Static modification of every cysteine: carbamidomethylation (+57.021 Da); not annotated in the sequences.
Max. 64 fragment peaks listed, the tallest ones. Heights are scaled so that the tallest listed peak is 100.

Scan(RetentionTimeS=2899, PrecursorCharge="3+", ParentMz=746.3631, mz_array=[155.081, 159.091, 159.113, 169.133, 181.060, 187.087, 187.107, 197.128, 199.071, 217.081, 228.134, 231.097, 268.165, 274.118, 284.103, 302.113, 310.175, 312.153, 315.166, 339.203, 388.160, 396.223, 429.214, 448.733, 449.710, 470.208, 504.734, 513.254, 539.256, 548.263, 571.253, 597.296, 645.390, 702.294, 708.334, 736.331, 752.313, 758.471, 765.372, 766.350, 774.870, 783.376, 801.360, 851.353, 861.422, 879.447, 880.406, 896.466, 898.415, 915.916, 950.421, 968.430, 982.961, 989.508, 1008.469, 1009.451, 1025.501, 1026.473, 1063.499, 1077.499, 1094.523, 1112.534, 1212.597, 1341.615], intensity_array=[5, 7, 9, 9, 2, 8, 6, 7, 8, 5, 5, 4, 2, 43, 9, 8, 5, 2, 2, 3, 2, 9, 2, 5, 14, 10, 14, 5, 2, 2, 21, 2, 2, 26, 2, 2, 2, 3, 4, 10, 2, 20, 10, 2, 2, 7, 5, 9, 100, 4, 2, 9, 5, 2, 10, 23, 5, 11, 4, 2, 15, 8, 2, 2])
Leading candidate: GPLQSNWIESVQPVMTCYK (confidence 99%)
Modified residues: only the fixed ones | Chemical formula: C99H153N25O30S2 | Monoisotopic mass: 2236.0657 Da | Precursor error: +0.8 ppm | Explained intensity: 74% | Taxon: Nezara viridula | Residues the ladder does not order: G1-P2, S5-N6, Y18-K19
What each peak is: 310.175 -> y2+ +YK; 470.208 -> y3+ +C; 571.253 -> y4+ +T; 702.294 -> y5+ +M; 801.360 -> y6+ +V; 898.415 -> y7+ +P; 449.710 -> y7++; 1026.473 -> y8+ +Q; 1341.615 -> y11+ +ESV; 155.081 -> b2+ +GP; 268.165 -> b3+ +L; 396.223 -> b4+ +Q; 597.296 -> b6+ +SN; 783.376 -> b7+ +W; 896.466 -> b8+ +I; 1025.501 -> b9+ +E; 1112.534 -> b10+ +S; 880.406 -> y7-H2O+; 1009.451 -> y8-NH3+; 504.734 -> y8-H2O++; 765.372 -> b7-H2O+; 766.350 -> b7-NH3+; 1008.469 -> b9-NH3+; 1094.523 -> b10-H2O+; 159.113 -> internal SV-CO; 169.133 -> internal PV-CO; 187.107 -> internal SV; 197.128 -> internal PV; 199.071 -> internal ES-H2O; 217.081 -> internal ES; 228.134 -> internal VQ; 315.166 -> internal SVQ; 339.203 -> internal PLQ; 388.160 -> internal SNW; 429.214 -> internal WIE; 752.313 -> internal PVMTCY; 159.091 -> W immonium

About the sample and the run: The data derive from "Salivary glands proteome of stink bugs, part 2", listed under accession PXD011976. Sampled organism(s): Nezara viridula. Sample details: material: salivary glands; sex and stage: mature female; extract: soluble protein extract, trypsin digest. Enzyme: trypsin. Spectra were acquired on Q Exactive Plus.